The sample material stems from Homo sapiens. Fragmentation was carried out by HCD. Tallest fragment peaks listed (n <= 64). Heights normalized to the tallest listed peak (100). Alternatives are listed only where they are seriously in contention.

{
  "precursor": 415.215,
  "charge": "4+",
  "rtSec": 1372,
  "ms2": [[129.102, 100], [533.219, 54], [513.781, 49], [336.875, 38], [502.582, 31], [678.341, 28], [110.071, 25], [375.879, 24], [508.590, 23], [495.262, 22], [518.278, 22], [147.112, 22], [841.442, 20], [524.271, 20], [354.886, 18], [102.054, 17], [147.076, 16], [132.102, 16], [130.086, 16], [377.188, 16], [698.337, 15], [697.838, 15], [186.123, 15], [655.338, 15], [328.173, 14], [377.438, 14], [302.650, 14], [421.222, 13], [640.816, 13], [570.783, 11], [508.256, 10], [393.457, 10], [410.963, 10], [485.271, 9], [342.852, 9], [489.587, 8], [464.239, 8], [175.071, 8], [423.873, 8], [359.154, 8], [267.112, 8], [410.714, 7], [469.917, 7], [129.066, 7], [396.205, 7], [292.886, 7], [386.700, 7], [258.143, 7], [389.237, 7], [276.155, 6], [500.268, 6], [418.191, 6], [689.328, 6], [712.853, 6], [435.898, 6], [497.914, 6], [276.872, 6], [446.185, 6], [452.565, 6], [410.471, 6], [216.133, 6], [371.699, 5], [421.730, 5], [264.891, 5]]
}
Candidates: {"SSKDDVGKSVHELEK": "99%"}
PTMs: none
Theoretical neutral mass: 1656.8319 Da
Protein match: Myosin-9 (MYH9, P35579)
Location: 1511-1525
Order not fixed by the main ion series: S9-V10
Matched peaks:
- 129.102: y1-H2O+
- 533.219: b5+
- 513.781: y9++
- 678.341: y12++
- 110.071: imm(H)
- 375.879: y10+++
- 495.262: y13+++
- 518.278: y4+
- 147.112: y1+
- 841.442: y7+
- 524.271: y14+++
- 102.054: imm(E)
- 147.076: a2+
- 130.086: y1-NH3+
- 186.123: int. GK
- 655.338: y5+
- 328.173: y5++
- 421.222: y7++
- 570.783: b11++
- 393.457: y14++++
- 410.963: precursor-H2O++++ M+1
- 485.271: y8++
- 342.852: y9+++
- 175.071: b2+
- 423.873: b12+++
- 359.154: int. KDD
- 267.112: b5++
- 410.714: precursor-H2O++++
- 258.143: y2-H2O+
- 389.237: y3+
- 276.155: y2+
- 500.268: y4-H2O+
- 418.191: b4+
- 446.185: int. SKDD
- 452.565: y12+++
- 216.133: int. SK
- 371.699: y13++++